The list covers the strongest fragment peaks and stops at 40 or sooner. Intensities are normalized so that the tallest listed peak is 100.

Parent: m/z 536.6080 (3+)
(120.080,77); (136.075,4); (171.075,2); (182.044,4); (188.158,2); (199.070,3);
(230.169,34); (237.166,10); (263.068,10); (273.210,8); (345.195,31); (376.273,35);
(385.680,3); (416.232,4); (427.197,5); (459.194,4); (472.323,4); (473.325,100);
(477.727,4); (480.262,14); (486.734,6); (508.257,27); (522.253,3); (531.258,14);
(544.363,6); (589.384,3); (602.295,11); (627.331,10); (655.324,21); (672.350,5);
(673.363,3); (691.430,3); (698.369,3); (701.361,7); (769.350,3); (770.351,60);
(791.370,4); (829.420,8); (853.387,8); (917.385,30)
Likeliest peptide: (tmt)-DYFDM(ox)FAPK(tmt) (0.99)
Monoisotopic mass: 1606.8107 Da; Precursor mass error: -5.3 ppm; Intensity explained: 81%
Identified fragments: 473.33 (y2), 120.08 (immonium F), 770.35 (b4), 376.27 (y1), 230.17 (intact tag), 345.20 (b1), 917.39 (b5), 508.26 (b2), 655.32 (b3), 480.26 (a2), 237.17 (y2 2+), 263.07 (int DM(ox)), 627.33 (a3), 853.39 (b5-CH4SO), 544.36 (y3), 136.08 (immonium Y), 691.43 (y4)

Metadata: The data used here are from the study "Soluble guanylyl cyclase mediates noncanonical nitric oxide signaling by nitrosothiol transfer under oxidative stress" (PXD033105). Species in the dataset: Mus musculus and Rattus norvegicus. For digestion, trypsin was used. What were the spectra measured on? Q Exactive HF.